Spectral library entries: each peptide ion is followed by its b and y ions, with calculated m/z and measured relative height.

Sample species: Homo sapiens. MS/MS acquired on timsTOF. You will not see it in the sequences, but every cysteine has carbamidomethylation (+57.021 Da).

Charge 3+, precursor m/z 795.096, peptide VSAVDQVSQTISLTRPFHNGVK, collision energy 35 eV
[258.145,0.250] b(3)+
[303.203,0.435] y(3)+
[357.213,0.495] b(4)+
[472.240,0.435] b(5)+
[600.299,0.610] b(6)+
[628.349,0.475] y(11)++
[699.367,0.310] b(7)+
[735.415,0.270] y(13)++
[786.399,0.200] b(8)+
[798.426,0.145] y(7)+
[799.444,0.450] y(14)++
[842.960,1.000] y(15)++
[892.494,0.640] y(16)++
[914.458,0.310] b(9)+
[954.527,0.215] y(8)+
[956.524,0.510] y(17)++
[1014.037,0.995] y(18)++
[1015.505,0.510] b(10)+
[1055.574,0.515] y(9)+
[1063.571,0.405] y(19)++
[1099.090,0.455] y(20)++
[1142.606,0.275] y(21)++

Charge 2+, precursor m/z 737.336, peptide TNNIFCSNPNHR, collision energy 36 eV
[312.178,0.574] y(2)+
[330.141,0.852] b(3)+
[426.221,0.639] y(3)+
[443.225,0.843] b(4)+
[523.274,0.343] y(4)+
[590.293,0.509] b(5)+
[637.316,0.593] y(5)+
[724.349,0.519] y(6)+
[750.324,0.879] b(6)+
[837.356,0.417] b(7)+
[884.379,0.806] y(7)+
[951.399,0.426] b(8)+
[1031.448,0.639] y(8)+
[1048.452,0.537] b(9)+
[1144.532,1.000] y(9)+
[1258.575,0.778] y(10)+

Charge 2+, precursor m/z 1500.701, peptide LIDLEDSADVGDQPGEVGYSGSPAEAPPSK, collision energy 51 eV
[428.250,0.695] y(4)+
[499.287,1.000] y(5)+
[857.425,0.687] b(8)+
[1027.505,0.412] y(11)+
[1071.520,0.817] b(10)+
[1371.627,0.473] b(13)+

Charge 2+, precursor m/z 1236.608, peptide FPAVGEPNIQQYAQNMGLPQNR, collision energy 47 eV
[472.255,0.543] b(5)+
[514.273,0.464] y(4)+
[601.298,1.000] b(6)+
[929.462,0.471] y(8)+
[1057.521,0.329] y(9)+
[1415.695,0.350] b(13)+

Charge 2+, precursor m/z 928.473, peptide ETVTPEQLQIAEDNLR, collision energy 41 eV
[402.246,0.425] y(3)+
[431.214,0.947] b(4)+
[517.273,1.000] y(4)+
[646.315,0.593] y(5)+
[657.309,0.407] b(6)+
[717.353,0.274] y(6)+
[785.368,0.389] b(7)+
[830.437,0.265] y(7)+
[898.452,0.699] b(8)+
[958.495,0.566] y(8)+
[1026.510,0.389] b(9)+
[1071.579,0.345] y(9)+
[1210.631,0.478] b(11)+
[1425.733,0.434] y(12)+
[1454.701,0.823] b(13)+
[1526.781,0.354] y(13)+

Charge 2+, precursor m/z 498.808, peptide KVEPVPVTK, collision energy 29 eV
[248.160,0.405] y(2)+
[357.213,0.199] b(3)+
[444.282,0.618] y(4)+
[553.334,0.188] b(5)+
[640.403,0.365] y(6)+
[650.387,0.152] b(6)+
[749.456,0.309] b(7)+
[769.445,1.000] y(7)+
[850.503,0.228] b(8)+
[868.514,0.494] y(8)+

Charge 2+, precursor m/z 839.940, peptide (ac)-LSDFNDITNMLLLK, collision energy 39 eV
[243.134,0.296] b(2)+
[260.197,0.612] y(2)+
[358.161,0.954] b(3)+
[373.281,0.413] y(3)+
[486.365,0.556] y(4)+
[505.229,0.469] b(4)+
[617.405,0.316] y(5)+
[619.272,0.944] b(5)+
[731.448,0.271] y(6)+
[734.299,0.653] b(6)+
[832.496,1.000] y(7)+
[847.383,0.337] b(7)+
[945.580,0.464] y(8)+
[948.431,0.541] b(8)+
[1060.607,0.510] y(9)+
[1062.474,0.245] b(9)+
[1174.650,0.260] y(10)+
[1193.514,0.311] b(10)+
[1306.598,0.245] b(11)+
[1321.718,0.479] y(11)+
[1419.682,0.189] b(12)+
[1436.745,0.326] y(12)+
[1523.777,0.444] y(13)+

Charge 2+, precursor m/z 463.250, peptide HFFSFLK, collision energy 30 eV
[260.197,0.530] y(2)+
[285.135,1.000] b(2)+
[407.265,0.780] y(3)+
[432.203,0.607] b(3)+
[494.297,0.345] y(4)+
[519.235,0.351] b(4)+
[641.366,0.512] y(5)+
[666.303,0.435] b(5)+
[779.388,0.637] b(6)+
[788.434,0.447] y(6)+